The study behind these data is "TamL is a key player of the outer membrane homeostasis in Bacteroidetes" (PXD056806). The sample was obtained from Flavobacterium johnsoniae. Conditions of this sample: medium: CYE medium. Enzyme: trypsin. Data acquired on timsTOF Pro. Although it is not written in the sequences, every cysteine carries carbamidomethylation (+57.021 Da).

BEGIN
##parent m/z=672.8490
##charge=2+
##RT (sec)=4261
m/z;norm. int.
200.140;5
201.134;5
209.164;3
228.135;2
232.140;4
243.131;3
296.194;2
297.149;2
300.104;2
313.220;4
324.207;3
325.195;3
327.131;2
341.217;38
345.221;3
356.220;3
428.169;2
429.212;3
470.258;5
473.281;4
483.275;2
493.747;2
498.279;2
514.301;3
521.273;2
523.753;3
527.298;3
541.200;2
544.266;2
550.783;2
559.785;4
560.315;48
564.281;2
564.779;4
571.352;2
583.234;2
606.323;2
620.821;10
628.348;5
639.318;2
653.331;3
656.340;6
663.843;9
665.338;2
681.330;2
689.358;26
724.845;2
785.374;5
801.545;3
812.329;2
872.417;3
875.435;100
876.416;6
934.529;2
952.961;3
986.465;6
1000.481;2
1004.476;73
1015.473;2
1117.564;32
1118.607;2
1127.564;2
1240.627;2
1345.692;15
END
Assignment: NLLEWESQLGR [very strong, 99%]
Monoisotopic mass: 1343.6834 Da
Precursor mass error: +0.1 ppm
Matched intensity: 77%
Bond coverage: 8 of 10
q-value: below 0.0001
Source protein: Iron complex outermembrane recepter protein (SAMN05444388_10372, A0A1M5KGD8)
Position in protein: 306-316
Observed mass: 1343.683 Da
Stretches of unproven order: N1-L2, G10-R11
Fragment ions: 200.14 [a2+] | 228.14 [b2+] | 232.14 [y2+] | 313.22 [a3+] | 341.22 [b3+] | 345.22 [y3+] | 356.22 [LLE internal] | 429.21 [y7-H2O++] | 470.26 [b4+] | 473.28 [y4+] | 493.75 [y8-H2O++] | 560.32 [y5+] | 628.35 [a5+] | 639.32 [b5-NH3+] | 656.34 [b5+] | 663.84 [p-H2O++] | 689.36 [y6+] | 785.37 [b6+] | 872.42 [b7+] | 875.44 [y7+] | 986.47 [y8-H2O+] | 1000.48 [b8+] | 1004.48 [y8+] | 1117.56 [y9+]